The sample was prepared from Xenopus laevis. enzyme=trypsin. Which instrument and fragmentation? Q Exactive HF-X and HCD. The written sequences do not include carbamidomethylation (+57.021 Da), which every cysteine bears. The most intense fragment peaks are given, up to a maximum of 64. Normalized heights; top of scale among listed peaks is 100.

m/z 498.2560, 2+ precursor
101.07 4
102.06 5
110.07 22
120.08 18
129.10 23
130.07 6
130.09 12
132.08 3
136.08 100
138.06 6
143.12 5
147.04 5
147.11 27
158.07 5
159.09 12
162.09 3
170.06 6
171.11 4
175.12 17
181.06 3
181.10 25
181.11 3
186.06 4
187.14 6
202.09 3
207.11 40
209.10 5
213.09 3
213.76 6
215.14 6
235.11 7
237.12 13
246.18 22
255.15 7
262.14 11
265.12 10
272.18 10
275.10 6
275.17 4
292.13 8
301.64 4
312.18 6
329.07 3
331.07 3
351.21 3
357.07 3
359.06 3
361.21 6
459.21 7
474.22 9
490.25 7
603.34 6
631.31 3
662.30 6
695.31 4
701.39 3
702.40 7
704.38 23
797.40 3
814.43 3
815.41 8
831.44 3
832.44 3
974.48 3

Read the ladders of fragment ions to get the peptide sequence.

Converting the precursor at m/z 498.2560 (2+) to neutral mass gives 994.497 Da.

Here is the y series, read from the C-terminus and starting from water plus a proton (19.018):
y1 147.11: +128.09 = K
y2 246.18: +99.07 = V
y3 361.21: +115.03 = D
y4 490.25: +129.04 = E
y5 603.34: +113.09 = L/I
y6 704.38: +101.04 = T
y7 832.44: +128.06 = Q
Gap between the last y ion and the whole peptide (MH+): 163.06 = Y

Matched to YQTLEDVK, 994.497 Da calc. The ladders do not distinguish L from I.

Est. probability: 99%
Labelled peaks:
  147.11 y1
  246.18 y2
  361.21 y3
  490.25 y4
  603.34 y5
  704.38 y6
  832.44 y7
  292.13 b2
  129.10 y1-H2O
  130.09 y1-NH3
  814.43 y7-H2O
  815.41 y7-NH3
  275.10 b2-NH3
  459.21 int(TLED)
  101.07 Q immonium
  102.06 E immonium
  136.08 Y immonium